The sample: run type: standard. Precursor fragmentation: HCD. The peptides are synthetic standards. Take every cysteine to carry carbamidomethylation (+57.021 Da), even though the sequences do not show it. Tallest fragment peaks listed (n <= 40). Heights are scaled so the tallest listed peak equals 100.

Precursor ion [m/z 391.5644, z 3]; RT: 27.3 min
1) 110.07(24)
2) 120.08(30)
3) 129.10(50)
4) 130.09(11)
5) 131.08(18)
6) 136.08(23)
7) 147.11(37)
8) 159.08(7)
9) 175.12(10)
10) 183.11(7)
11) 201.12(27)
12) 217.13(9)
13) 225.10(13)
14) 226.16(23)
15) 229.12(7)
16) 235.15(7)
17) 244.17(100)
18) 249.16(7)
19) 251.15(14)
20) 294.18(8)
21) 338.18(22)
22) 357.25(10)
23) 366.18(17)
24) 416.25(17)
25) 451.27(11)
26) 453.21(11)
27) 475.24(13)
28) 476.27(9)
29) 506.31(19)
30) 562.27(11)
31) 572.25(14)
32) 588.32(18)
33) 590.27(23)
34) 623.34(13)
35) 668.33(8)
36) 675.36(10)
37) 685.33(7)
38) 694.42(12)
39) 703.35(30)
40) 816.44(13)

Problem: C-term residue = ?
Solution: The residue is lysine (K).

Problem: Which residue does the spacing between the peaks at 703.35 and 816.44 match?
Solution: Spacing 113.09 -> leucine or isoleucine (L/I), residue mass 113.08.

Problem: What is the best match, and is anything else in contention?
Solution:
  IDIHSHILPK (99%)

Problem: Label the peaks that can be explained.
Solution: imm(H) 110.07 | y1-H2O 129.10 | y1-NH3 130.09 | y1 147.11 | a2 201.12 | internal HS 225.10 | y2-H2O 226.16 | b2 229.12 | y2 244.17 | internal IH 251.15 | internal IHS 338.18 | y3 357.25 | internal DIH 366.18 | y7^2+ 416.25 | internal SHIL 451.27 | internal DIHS 453.21 | internal IHSH 475.24 | a6 675.36 | b6-H2O 685.33 | y6 694.42 | b6 703.35 | b7 816.44

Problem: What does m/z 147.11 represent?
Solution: That's y1 at m/z 147.11, in other words the last residue (K), charge 1+.

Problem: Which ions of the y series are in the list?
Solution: y1, y2, y3, y6 and y7.

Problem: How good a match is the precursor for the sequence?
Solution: Error in ppm: 0.0 (calculated m/z 391.5644).

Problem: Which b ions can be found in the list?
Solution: b2, b6 and b7.